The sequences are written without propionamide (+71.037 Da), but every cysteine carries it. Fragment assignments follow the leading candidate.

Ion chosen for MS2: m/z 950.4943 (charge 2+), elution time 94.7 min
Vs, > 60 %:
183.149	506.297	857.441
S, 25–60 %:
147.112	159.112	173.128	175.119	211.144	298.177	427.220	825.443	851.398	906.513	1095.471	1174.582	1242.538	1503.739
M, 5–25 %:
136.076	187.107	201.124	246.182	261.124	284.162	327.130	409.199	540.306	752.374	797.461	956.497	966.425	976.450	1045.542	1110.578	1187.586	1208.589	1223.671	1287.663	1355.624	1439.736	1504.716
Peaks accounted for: 136.08: imm(Y) | 147.11: y1 | 159.11: a2 | 173.13: int LS-28 | 183.15: int PL-28 | 187.11: b2 | 201.12: int LS | 211.14: int PL | 246.18: y2 | 261.12: int PY | 284.16: b3 | 298.18: int PLS | 427.22: int PLSE | 506.30: y4 | 540.31: int PLSEI | 752.37: y12^2 | 797.46: y6 | 825.44: y14-64^2 | 857.44: y14^2 | 956.50: b9 | 1045.54: y8 | 1110.58: y9-64 | 1174.58: y9 | 1223.67: y10-64 | 1287.66: y10 | 1439.74: y12-64 | 1503.74: y12
Candidate peptides:
1. SVPLSEIETM[Oxidation]YKPYVK	very strong
PTMs: oxidation on M10
Calculated mass: 1898.9700 Da
Precursor mass error: +2.2 ppm
Share of listed intensity explained: 73%
Cleavages seen: 11 of 15
From protein: ABC transporter domain-containing protein (PANT1444_LOCUS4614, A0A7S0E6W2)
Position in protein: 225-240

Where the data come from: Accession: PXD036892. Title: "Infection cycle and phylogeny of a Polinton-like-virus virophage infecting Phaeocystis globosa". The sample: method: Q Exactive HF. Digestion: trypsin. The method of fragmentation was HCD.